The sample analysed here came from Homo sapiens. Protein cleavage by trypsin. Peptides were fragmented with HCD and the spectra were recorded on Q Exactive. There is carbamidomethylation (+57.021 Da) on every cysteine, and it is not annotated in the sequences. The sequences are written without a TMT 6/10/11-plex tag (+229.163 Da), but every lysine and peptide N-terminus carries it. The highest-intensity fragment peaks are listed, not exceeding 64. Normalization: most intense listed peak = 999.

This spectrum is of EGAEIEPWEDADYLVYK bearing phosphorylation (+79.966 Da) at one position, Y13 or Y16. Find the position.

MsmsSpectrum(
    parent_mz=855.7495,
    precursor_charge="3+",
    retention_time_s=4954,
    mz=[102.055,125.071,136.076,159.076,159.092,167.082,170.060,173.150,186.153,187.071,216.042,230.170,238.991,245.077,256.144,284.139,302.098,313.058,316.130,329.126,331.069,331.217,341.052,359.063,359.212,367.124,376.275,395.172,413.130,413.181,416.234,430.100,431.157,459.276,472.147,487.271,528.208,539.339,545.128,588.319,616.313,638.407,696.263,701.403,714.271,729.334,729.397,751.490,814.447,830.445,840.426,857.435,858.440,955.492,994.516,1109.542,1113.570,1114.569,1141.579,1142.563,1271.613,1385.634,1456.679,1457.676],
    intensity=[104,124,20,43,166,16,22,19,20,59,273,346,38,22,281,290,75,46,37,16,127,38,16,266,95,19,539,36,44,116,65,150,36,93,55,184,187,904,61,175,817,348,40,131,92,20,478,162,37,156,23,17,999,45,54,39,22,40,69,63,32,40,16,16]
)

The peptide is EGAEIEPWEDADY[Phospho]LVYK; the site is Y13. The fragment evidence, y2 at 539.339, y3 at 638.407 and y4 at 751.490, agrees with Y13 but not with Y16.

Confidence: 0.99
Marked peaks:
m/z 102.055: imm. E
m/z 136.076: imm. Y
m/z 159.076: internal-DA-CO
m/z 159.092: imm. W
m/z 187.071: internal-DA
m/z 216.042: imm. Y(ph)
m/z 230.170: whole tag
m/z 245.077: internal-ED
m/z 256.144: internal-PW-CO
m/z 284.139: internal-PW
m/z 302.098: internal-DAD
m/z 316.130: internal-WE
m/z 331.069: internal-DY[Phospho]-CO
m/z 331.217: a1
m/z 359.063: internal-DY[Phospho]
m/z 359.212: b1
m/z 376.275: y1
m/z 395.172: internal-EPW-H2O
m/z 413.181: internal-EPW
m/z 416.234: b2
m/z 430.100: internal-ADY[Phospho]
m/z 431.157: internal-WED
m/z 459.276: a3
m/z 472.147: internal-DY[Phospho]L
m/z 487.271: b3
m/z 528.208: internal-PWED
m/z 539.339: y2
m/z 545.128: internal-DADY[Phospho]
m/z 588.319: a4
m/z 616.313: b4
m/z 638.407: y3
m/z 701.403: a5
m/z 714.271: internal-PWEDAD
m/z 729.397: b5
m/z 751.490: y4
m/z 830.445: a6
m/z 840.426: b6-H2O
m/z 858.440: b6
m/z 955.492: b7
m/z 994.516: y5
m/z 1109.542: y6
m/z 1113.570: a8
m/z 1141.579: b8
m/z 1385.634: b10
m/z 1456.679: b11
m/z 1457.676: b11 isotope